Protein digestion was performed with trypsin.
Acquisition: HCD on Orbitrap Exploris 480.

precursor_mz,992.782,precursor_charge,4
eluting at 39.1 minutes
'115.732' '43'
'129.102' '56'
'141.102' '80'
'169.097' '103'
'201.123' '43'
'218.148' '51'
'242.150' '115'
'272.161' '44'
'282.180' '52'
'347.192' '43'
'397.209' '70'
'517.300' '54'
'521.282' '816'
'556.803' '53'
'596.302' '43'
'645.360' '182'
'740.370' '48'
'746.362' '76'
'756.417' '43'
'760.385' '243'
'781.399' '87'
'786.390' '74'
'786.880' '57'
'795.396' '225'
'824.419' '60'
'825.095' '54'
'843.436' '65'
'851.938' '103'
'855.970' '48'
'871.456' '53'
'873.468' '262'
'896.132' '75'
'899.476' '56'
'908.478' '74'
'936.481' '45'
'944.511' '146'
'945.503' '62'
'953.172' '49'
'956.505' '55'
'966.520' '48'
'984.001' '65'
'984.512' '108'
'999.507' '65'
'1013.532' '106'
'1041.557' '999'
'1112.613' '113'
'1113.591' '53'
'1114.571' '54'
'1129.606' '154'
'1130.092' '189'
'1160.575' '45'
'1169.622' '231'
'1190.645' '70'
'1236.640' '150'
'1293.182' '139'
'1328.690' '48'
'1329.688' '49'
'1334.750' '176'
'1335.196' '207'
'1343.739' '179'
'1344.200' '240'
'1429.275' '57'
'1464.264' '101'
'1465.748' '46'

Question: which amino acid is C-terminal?
Lysine, K.

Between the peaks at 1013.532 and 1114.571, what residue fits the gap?
A gap of 101.039 fits threonine (T), residue mass 101.048.

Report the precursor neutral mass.
3967.099 Da, found by subtracting 1.00728 from the m/z and multiplying the difference by 4.

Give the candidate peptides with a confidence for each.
{"LQTEEGQKVTFDNVLLLENGKDITIGAPAIDGAAVEAK": "99%"}

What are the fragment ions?
129.102 (y(1)-H2O), 141.102 (AP-CO internal), 169.097 (AP internal), 201.123 (y(2)-NH3), 218.148 (y(2)), 242.150 (b(2)), 272.161 (TIG internal), 282.180 (PAI internal), 347.192 (y(3)), 397.209 (PAID internal), 517.300 (y(5)), 521.282 (y(11) 2+), 556.803 (y(12) 2+), 645.360 (y(7)), 760.385 (y(8)), 786.390 (b(14)-H2O 2+), 786.880 (b(14)-NH3 2+), 795.396 (b(14) 2+), 843.436 (b(15)-NH3 2+), 851.938 (b(15) 2+), 873.468 (y(9)), 896.132 (b(24) 3+), 899.476 (b(16)-H2O 2+), 908.478 (b(16) 2+), 944.511 (y(10)), 956.505 (b(17)-NH3 2+), 1013.532 (b(9)), 1041.557 (y(11)), 1112.613 (y(12)), 1114.571 (b(10)), 1169.622 (y(13)), 1236.640 (b(22) 2+), 1293.182 (b(23) 2+), 1335.196 (b(24)-NH3 2+), 1464.264 (b(27) 2+)

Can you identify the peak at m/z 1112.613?
m/z: 1112.613 | Ion: y(12) | Description: the last 12 residues (APAIDGAAVEAK), charge 1+

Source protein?
Large ribosomal subunit protein bL21 (rplU, F0RE87, Cellulophaga lytica), residues 25 to 62.

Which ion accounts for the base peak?
The ion observed at m/z 1041.557 is y(11). It represents the last 11 residues (PAIDGAAVEAK), charge 1+.

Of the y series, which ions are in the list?
y2, y3, y5, y7, y8, y9, y10, y11, y12 and y13.